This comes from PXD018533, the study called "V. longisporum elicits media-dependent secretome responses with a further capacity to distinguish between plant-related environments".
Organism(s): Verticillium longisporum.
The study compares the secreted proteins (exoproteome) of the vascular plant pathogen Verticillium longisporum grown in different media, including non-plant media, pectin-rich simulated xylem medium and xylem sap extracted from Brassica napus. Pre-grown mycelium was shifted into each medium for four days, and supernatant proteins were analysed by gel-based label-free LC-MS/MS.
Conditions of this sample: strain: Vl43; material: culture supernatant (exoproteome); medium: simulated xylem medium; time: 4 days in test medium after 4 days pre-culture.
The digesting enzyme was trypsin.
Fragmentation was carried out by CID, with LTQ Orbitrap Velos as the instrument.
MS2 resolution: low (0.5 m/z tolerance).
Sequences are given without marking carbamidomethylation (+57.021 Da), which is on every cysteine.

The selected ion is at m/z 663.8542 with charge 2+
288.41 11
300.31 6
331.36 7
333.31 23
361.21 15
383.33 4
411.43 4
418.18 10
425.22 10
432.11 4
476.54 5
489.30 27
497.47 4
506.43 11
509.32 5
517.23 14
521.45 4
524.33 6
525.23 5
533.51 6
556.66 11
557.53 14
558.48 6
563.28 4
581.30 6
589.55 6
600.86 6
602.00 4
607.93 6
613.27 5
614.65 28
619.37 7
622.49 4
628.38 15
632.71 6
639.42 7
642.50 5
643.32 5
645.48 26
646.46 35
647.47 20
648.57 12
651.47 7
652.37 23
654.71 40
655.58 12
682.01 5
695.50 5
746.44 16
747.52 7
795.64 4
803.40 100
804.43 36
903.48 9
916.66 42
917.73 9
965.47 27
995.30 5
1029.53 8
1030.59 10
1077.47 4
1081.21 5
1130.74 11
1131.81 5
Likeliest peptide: VPTLIGVNDNER
Reliability: confident
Modified residues: none
Elemental formula: C56H95N17O20
Theoretical neutral mass: 1325.6939 Da
Backbone bonds with an ion: 8 of 11
Residues whose order the peaks leave open: V7-N8, N10-R12
Identified fragments:
a4	383.33
b4	411.43
y3	418.18
b5-H2O	506.43
b5	524.33
y4	533.51
b6	581.30
y11 2+	614.65
prec-H2O 2+	654.71
y6	746.44
y6 M+1	747.52
y7	803.40
y7 M+1	804.43
y8	916.66
y8 M+1	917.73
y9	1029.53
y10	1130.74
y10 M+1	1131.81